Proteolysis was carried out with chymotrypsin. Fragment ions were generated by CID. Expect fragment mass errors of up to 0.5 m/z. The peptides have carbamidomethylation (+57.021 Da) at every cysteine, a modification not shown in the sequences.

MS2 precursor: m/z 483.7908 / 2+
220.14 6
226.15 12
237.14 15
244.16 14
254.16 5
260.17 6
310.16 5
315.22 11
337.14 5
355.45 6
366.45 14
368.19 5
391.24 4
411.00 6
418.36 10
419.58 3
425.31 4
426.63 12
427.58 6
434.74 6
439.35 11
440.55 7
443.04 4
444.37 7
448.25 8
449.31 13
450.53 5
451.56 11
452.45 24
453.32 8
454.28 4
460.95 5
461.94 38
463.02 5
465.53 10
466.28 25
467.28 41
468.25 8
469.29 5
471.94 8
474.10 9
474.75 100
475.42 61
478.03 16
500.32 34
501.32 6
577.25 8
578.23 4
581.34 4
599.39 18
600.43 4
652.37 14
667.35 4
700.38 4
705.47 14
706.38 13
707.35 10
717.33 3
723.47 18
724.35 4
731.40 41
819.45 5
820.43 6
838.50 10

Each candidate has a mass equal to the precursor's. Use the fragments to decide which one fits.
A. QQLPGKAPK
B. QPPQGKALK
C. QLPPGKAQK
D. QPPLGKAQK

QQLPGKAPK, candidate A. b and y ions matched in the spectrum: 12 for A, 8 for B, 5 for C and 6 for D.

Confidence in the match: confident
Fragment ions: 226.15 (y2-H2O), 244.16 (y2), 315.22 (y3), 425.31 (y4-H2O), 449.31 (b4-H2O), 467.28 (b4), 468.25 (b4 isotope), 474.75 (parent-H2O 2+), 500.32 (y5), 501.32 (y5 isotope), 652.37 (b6), 705.47 (b7-H2O), 723.47 (b7), 724.35 (b7 isotope), 820.43 (b8), 838.50 (y8)